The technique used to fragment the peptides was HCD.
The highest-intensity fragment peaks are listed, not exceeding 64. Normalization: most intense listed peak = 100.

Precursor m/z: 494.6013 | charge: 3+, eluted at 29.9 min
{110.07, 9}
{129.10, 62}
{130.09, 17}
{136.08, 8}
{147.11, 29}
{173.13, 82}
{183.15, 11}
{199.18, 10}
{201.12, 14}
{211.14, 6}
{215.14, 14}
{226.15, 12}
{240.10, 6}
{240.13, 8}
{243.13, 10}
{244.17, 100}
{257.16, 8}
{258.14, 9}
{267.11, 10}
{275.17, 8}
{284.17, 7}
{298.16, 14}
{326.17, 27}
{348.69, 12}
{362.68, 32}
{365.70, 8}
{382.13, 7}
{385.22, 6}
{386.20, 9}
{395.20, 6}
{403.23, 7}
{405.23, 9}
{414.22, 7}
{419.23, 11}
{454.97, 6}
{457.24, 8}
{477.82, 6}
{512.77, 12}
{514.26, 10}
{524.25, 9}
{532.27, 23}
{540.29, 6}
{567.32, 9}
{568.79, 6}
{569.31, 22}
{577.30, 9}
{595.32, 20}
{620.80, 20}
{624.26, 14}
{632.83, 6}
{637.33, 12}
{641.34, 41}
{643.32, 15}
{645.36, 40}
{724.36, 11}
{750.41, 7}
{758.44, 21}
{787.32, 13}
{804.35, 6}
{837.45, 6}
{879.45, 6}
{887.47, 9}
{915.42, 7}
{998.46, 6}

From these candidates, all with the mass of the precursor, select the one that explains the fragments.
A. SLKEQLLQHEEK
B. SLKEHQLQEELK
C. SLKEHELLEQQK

(C)
A count of matched b and y ions gives 5 for A, 8 for B and 18 for C.

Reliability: 0.99
Fragment matches:
110.07 → immonium H
129.10 → y1-H2O
130.09 → y1-NH3
147.11 → y1
173.13 → a2
201.12 → b2
215.14 → internal EL-CO
243.13 → internal EL
257.16 → y2-H2O
258.14 → y2-NH3
267.11 → internal EH
275.17 → y2
298.16 → b5++
362.68 → b6++
385.22 → y3-H2O
386.20 → y3-NH3
395.20 → internal KEH
403.23 → y3
419.23 → b7++
512.77 → y8++
514.26 → y4-H2O
524.25 → internal KEHE
532.27 → y4
540.29 → b9++
567.32 → a5
577.30 → y9++
595.32 → b5
632.83 → y10-NH3++
641.34 → y10++
645.36 → y5
724.36 → b6
758.44 → y6
837.45 → b7
887.47 → y7